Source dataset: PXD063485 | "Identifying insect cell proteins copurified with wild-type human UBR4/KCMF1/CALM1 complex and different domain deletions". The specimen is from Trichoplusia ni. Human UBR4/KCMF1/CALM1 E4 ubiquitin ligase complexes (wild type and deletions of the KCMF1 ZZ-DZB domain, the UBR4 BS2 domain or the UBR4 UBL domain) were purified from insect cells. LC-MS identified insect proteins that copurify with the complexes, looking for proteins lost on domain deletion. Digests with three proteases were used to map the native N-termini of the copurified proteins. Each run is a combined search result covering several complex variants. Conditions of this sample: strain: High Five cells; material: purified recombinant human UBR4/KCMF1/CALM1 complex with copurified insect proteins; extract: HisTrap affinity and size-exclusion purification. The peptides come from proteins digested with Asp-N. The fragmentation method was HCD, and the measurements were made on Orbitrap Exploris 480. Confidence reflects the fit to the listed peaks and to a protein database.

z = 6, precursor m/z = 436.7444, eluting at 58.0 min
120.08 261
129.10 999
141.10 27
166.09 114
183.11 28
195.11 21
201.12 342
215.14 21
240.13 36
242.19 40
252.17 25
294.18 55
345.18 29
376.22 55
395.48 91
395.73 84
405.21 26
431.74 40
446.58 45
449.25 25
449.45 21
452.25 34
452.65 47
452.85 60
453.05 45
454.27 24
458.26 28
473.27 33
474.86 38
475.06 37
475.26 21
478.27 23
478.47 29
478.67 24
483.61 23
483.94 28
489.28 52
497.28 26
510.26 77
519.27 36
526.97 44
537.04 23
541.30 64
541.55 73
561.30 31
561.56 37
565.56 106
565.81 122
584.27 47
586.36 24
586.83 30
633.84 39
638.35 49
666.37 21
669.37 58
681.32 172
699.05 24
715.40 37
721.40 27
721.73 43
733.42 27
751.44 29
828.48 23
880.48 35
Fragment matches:
120.08: F immonium
166.09: y1
201.12: a2
294.18: y2
345.18: internal KTD
376.22: y6^2
405.21: y3-H2O
431.74: y7-H2O^2
446.58: y11^3
452.25: internal KPPE
454.27: b4
458.26: internal DLKT
473.27: internal KTDK
489.28: y12^3
497.28: y8^2
510.26: y4
519.27: b9^2
526.97: y13^3
584.27: internal PEKND
638.35: y5
669.37: y11^2
681.32: internal PPEKND
721.40: y18^3
721.73: y18^3+i
733.42: y12^2
751.44: y6
880.48: y7
Best match: DLKPPEKNDLKTDKIEIKSEKF, high
Modified residues: none | Elemental formula: C117H195N29O38 | Backbone bonds with an ion: 11 of 21 | Protein match: Uncharacterized protein LOC113496134 (LOC113496134, A0A7E5VRY9) | Protein's organism: Trichoplusia ni | Neutral mass: 2614.423 Da